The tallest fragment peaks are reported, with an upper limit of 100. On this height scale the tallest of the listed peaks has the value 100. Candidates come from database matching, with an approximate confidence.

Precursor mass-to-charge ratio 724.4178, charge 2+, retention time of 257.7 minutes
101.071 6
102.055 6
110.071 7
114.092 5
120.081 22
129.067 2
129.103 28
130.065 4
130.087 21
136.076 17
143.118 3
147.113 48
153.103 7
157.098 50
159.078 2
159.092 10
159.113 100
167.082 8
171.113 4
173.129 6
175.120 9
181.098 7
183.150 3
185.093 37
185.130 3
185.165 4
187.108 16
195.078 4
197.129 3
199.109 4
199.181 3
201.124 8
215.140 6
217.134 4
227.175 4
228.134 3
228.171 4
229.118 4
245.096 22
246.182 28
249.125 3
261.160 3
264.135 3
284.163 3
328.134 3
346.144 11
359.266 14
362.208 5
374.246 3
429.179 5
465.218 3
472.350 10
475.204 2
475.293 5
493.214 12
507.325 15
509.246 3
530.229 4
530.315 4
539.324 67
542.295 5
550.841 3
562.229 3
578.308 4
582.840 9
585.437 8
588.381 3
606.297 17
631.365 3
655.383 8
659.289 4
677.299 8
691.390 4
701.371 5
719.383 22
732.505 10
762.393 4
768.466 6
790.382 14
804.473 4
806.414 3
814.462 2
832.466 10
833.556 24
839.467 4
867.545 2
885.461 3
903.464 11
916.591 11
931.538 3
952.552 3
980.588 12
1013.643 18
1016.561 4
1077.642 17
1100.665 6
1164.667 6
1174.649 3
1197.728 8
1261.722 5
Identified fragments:
120.08	Imm-F
129.10	y1-H2O
130.09	y1-NH3
147.11	y1
157.10	int(PS-CO)
159.11	a2
167.08	int(PS-H2O)
185.09	int(PS)
187.11	b2
197.13	int(VP)
199.18	int(LL-CO)
227.18	int(LL)
228.17	y2-H2O
245.10	int(PM(+15.99))
246.18	y2
249.13	int(TF)
261.16	int(FL)
284.16	b3
328.13	int(PM(+15.99)T-H2O)
346.14	int(PM(+15.99)T)
359.27	y3
362.21	int(TFL)
374.25	int(FLL)
429.18	int(PSPM(+15.99))
472.35	y4
475.29	int(TFLL)
493.21	int(PM(+15.99)TF)
507.33	y9-CH4SO(2+)
509.25	int(M(+15.99)TFL)
530.23	int(PSPM(+15.99)T)
530.32	y9-H2O(2+)
539.32	y9(2+)
550.84	y10-CH4SO(2+)
582.84	y10(2+)
585.44	y5
606.30	int(PM(+15.99)TFL)
631.37	y11(2+)
677.30	int(PSPM(+15.99)TF)
719.38	int(PM(+15.99)TFLL)
732.51	y6
833.56	y7
916.59	y8-CH4SO
980.59	y8
1013.64	y9-CH4SO
1077.64	y9
1164.67	y10
1197.73	y11-CH4SO
1261.72	y11
First choice: SVPSPM(+15.99)TFLLLVK (confidence 99%)
Modified residues: oxidation on M6
Chemical formula: C68H114N14O18S
Precursor mass error: +3.7 ppm
Bond coverage: 11 of 12

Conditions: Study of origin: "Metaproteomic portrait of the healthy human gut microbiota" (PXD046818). Re-analysis of ten public label-free fecal metaproteomics datasets from healthy adults across several countries, aiming to define core and variable gut microbial functions and taxon contributions to metabolic pathways. Results are rank-based or averaged across datasets because preparation and analytical methods differ. Recorded for this sample: organism: human gut metagenome; material: feces; clinical group: healthy. Digestion was done with trypsin. MS2 spectra: HCD, acquired on orbitrap.